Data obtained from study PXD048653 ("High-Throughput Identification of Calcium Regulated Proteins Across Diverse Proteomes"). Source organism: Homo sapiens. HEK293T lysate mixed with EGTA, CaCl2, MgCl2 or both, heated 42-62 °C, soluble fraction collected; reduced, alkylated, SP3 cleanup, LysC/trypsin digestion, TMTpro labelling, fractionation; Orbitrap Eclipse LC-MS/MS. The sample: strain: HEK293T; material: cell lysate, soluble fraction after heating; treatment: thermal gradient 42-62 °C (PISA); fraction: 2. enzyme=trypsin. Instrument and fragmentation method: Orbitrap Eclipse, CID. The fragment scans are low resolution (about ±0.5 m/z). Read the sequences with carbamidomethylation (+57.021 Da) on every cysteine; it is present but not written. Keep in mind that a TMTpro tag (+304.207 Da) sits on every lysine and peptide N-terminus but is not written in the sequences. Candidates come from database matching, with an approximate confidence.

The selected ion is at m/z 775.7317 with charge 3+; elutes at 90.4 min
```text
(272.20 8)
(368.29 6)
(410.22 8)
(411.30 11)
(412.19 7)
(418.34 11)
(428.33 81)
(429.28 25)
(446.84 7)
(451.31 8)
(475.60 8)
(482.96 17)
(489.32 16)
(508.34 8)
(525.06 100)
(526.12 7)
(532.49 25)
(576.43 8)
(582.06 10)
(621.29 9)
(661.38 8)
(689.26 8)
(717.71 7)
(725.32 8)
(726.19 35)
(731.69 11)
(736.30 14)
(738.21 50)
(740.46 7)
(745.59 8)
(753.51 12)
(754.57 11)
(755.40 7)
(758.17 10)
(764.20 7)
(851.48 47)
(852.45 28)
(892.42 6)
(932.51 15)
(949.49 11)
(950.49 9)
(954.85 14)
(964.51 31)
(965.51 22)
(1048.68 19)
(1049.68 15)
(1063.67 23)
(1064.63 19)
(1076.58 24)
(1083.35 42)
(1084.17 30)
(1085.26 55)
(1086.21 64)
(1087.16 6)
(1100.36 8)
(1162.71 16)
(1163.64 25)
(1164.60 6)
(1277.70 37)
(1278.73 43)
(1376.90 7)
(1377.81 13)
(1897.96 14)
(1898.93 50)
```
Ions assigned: y4(2+) = 272.20; y3-H2O = 410.22; y3-NH3 = 411.30; b1 = 418.34; y3 = 428.33; y3 M+1 = 429.28; y7(2+) = 446.84; y8(2+) = 475.60; b6(2+) = 482.96; b2 = 489.32; y9(2+) = 525.06; b7(2+) = 532.49; b3 = 576.43; b8(2+) or y10(2+) = 582.06; b10(2+) = 689.26; b11(2+) = 717.71; y13(2+) = 738.21; b5 = 851.48; b5 M+1 = 852.45; y7 = 892.42; y8-NH3 = 932.51; y8 = 949.49; y17(2+) = 954.85; b6 = 964.51; b6 M+1 = 965.51; y9 = 1048.68; y9 M+1 = 1049.68; b7 = 1063.67; b7 M+1 = 1064.63; b8 = 1162.71; y10 = 1163.64; y10 M+1 = 1164.60; b9 = 1277.70; b10 = 1376.90; b15 = 1897.96
Best candidate: LASCDIVVDVGGEYDPRR (99%)
Monoisotopic mass: 2324.1755 Da
Precursor mass error: -1.0 ppm
Explained intensity: 59%
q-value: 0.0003
Source protein: MYG1 exonuclease (MYG1, Q9HB07)
Location: 85-102
Species: Homo sapiens
Observed mass: 2324.173 Da
Order not fixed by the main ion series: C4-D5, G12-Y14, P16-R18